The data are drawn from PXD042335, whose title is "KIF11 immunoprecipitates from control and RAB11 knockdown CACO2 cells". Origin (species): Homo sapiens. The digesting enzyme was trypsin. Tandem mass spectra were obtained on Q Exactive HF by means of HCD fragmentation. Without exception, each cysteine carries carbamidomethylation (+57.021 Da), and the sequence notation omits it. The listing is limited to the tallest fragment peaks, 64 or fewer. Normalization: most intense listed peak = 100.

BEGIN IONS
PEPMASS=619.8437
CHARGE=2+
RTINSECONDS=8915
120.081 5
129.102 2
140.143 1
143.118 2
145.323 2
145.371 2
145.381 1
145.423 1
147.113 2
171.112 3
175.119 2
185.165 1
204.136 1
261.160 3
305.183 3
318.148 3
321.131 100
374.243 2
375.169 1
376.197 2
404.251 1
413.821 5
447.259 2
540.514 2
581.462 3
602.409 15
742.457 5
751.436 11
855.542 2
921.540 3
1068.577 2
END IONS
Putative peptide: AVM[+15.9949]GIFSLVTGK
Match probability: 0.99
Molecular formula: C56H95N13O16S; Theoretical neutral mass: 1237.6740 Da; Error: -1.0 ppm; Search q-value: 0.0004; Measured neutral mass: 1237.673 Da; Order taken from the database: A1-V2, F6-L8
Explained peaks: 147.113 -> y1; 204.136 -> y2; 305.183 -> y3; 404.251 -> y4; 751.436 -> y7; 921.540 -> y9; 1068.577 -> y10; 171.112 -> b2; 318.148 -> b3; 375.169 -> b4; 129.102 -> y1-18; 143.118 -> a2; 120.081 -> immonium F